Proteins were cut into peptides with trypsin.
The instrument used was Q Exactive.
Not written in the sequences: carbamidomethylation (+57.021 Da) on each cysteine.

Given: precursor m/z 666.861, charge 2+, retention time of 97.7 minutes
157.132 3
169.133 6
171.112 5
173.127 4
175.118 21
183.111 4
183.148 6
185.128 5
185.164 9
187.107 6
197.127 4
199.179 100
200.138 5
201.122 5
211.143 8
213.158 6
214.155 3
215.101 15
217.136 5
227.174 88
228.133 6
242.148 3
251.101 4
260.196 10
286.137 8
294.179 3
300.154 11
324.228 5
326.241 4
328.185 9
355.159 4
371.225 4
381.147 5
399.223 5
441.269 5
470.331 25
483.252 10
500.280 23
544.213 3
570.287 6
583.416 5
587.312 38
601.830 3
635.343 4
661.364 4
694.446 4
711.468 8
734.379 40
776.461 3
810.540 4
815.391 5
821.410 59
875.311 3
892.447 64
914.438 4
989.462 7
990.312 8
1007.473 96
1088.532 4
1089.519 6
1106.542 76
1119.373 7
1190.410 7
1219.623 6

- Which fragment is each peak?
  y1: 175.118
y4: 500.280
y5: 587.312
y6: 734.379
y7: 821.410
y8: 892.447
y9: 1007.473
y10: 1106.542
y11: 1219.623
b2: 227.174
b3: 326.241
b4: 441.269
y4-NH3: 483.252
y5-NH3: 570.287
y9-H2O: 989.462
y10-H2O: 1088.532
y10-NH3: 1089.519
a2: 199.179
internal PV-CO: 169.133
internal LV-CO: 185.164
internal VD-CO: 187.107
internal PV: 197.127
internal LV: 213.158
internal VD: 215.101
internal VDA: 286.137
internal LVD: 328.185
internal LVDA: 399.223

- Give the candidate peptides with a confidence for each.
  LLVDASFSPVER, 99%